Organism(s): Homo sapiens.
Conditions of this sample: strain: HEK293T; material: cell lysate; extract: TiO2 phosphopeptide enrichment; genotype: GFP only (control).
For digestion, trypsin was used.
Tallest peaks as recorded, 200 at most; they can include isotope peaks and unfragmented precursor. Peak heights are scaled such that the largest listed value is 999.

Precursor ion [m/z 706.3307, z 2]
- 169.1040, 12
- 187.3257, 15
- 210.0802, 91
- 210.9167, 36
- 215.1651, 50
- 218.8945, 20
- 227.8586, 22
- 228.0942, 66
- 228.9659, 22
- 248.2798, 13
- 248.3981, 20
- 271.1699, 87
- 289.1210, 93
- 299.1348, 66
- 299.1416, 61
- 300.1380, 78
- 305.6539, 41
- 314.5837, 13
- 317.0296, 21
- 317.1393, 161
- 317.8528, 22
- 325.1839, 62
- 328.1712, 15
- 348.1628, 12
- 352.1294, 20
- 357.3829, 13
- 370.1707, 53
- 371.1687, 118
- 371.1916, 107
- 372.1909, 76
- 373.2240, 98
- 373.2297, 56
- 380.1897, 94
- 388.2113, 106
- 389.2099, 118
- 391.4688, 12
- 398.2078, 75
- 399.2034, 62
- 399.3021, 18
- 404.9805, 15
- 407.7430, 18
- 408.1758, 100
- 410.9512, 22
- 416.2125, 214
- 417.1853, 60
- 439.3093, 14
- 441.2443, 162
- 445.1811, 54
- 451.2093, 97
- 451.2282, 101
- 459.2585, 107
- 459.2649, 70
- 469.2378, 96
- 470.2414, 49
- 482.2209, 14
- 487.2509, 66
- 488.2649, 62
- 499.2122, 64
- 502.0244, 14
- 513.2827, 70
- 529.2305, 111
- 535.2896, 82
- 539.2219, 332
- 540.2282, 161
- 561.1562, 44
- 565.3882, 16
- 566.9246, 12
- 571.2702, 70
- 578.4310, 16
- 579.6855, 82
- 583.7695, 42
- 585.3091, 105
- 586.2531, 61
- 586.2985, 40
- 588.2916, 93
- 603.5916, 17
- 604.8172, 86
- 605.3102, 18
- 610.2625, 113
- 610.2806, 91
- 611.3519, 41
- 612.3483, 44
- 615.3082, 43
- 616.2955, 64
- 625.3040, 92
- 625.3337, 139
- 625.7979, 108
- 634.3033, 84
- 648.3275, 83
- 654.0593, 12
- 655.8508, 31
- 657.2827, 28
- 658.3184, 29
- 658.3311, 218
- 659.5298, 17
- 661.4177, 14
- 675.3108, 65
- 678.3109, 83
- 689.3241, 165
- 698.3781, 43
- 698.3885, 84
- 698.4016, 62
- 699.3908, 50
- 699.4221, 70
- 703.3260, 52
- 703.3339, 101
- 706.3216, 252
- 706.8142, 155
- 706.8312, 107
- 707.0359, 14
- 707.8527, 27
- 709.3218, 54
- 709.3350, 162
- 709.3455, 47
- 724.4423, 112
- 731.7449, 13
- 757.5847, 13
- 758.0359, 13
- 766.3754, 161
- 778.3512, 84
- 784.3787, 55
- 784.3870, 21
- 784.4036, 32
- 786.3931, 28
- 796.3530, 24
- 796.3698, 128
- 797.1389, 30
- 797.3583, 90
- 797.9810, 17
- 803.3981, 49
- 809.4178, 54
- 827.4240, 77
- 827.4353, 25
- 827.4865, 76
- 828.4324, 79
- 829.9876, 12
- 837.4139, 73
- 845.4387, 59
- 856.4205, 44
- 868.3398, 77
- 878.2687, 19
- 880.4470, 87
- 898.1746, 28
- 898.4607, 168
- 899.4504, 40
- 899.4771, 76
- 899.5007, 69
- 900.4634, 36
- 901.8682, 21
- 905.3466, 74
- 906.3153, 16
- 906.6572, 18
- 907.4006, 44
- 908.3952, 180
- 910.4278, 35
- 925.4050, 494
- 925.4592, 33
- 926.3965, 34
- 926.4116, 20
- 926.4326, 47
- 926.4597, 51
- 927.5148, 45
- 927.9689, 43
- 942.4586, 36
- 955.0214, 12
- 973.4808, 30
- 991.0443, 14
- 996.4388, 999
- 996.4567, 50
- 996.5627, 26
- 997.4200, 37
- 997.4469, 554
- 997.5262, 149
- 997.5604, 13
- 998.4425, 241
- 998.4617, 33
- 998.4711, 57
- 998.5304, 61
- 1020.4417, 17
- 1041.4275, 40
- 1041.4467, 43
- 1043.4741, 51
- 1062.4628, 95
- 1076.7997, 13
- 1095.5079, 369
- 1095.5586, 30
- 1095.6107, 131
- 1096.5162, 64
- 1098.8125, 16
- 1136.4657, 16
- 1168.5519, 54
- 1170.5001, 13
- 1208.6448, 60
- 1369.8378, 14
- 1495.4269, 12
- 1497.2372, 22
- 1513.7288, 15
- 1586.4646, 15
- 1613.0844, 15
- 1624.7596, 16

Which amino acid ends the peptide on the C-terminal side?
That is lysine (K).

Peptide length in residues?
Residue count: 14.

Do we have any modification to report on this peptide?
Yes, modified as follows: phosphorylation on S11.

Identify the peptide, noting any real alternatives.
GSTAVAESVAS(+79.97)PQK (prob. 0.99)

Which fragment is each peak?
  228.0942 b3-H2O
  299.1348 b4-H2O
  317.1393 b4
  371.1916 internal-AVAE
  398.2078 b5-H2O
  416.2125 b5
  441.2443 y4-H3PO4
  459.2585 a6
  469.2378 b6-H2O
  470.2414 b6-H2O isotope
  487.2509 b6
  539.2219 y4
  540.2282 y4 isotope
  583.7695 y11++
  585.3091 y12-H3PO4++
  610.2625 y5
  611.3519 y6-H3PO4
  616.2955 b7
  625.3040 y12-H2O++
  625.7979 y12-NH3++
  634.3033 y12++
  698.3885 y7-H3PO4
  699.3908 y7-H3PO4 isotope
  703.3260 b8
  706.3216 precursor++
  709.3218 y6
  778.3512 y7-H2O
  784.3787 b9-H2O
  796.3698 y7
  827.4240 y8-H3PO4
  828.4324 y8-H3PO4 isotope
  898.4607 y9-H3PO4
  907.4006 y8-H2O
  925.4050 y8
  926.4116 y8 isotope
  942.4586 b11-H3PO4
  996.4388 y9
  997.5262 y10-H3PO4
  1095.5079 y10
  1096.5162 y10 isotope

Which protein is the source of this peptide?
TP53-binding protein 1 (TP53BP1, Q12888), residues 1018 to 1031.

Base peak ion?
You are looking at y9 at m/z 996.4388, which corresponds to the last 9 residues (AESVASPQK), charge 1+.